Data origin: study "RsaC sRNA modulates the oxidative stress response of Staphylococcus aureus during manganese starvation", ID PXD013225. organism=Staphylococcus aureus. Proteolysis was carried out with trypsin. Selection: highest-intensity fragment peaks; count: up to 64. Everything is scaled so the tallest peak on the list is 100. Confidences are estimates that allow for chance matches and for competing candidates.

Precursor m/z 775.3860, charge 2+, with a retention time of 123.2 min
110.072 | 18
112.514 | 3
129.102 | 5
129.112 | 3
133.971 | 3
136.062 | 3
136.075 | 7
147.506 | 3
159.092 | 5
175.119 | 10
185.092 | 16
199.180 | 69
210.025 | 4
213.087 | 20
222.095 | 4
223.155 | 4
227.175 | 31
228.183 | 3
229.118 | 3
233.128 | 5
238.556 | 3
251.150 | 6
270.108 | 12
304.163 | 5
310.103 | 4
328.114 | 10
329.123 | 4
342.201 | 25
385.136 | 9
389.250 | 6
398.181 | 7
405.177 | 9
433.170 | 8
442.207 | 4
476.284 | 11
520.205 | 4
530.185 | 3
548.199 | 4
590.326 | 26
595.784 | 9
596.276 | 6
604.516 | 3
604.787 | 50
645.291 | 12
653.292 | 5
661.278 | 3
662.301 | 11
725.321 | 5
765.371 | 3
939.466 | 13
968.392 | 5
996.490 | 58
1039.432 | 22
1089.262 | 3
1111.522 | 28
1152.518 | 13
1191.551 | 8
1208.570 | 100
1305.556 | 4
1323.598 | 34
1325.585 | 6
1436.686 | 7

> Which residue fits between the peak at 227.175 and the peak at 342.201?
A gap of 115.026 fits aspartate (D), residue mass 115.027.

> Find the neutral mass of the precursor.
1548.757 Da, obtained as 2 × (m/z − 1.00728).

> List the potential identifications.
ILDPN(deam)GYWNSTLR
Estimated probability: 0.99
Lower-ranked matches: none

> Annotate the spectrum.
y1 = 175.119, y3 = 389.250, y4 = 476.284, y5 = 590.326, y7 = 939.466, y8 = 996.490, y9 = 1111.522, y10 = 1208.570, y10^2+ = 604.787, y11 = 1323.598, y11^2+ = 662.301, y12 = 1436.686, b2 = 227.175, b3 = 342.201, y10-NH3 = 1191.551, y10-H2O^2+ = 595.784, y10-NH3^2+ = 596.276, y11-H2O^2+ = 653.292, a2 = 199.180, internal-DP-CO = 185.092, internal-DP = 213.087, internal-LD = 229.118, internal-PN(deam)G = 270.108, internal-DPN(deam) = 328.114, internal-DPN(deam)G = 385.136, internal-PN(deam)GY = 433.170, immonium R = 129.112, immonium Y = 136.075, immonium W = 159.092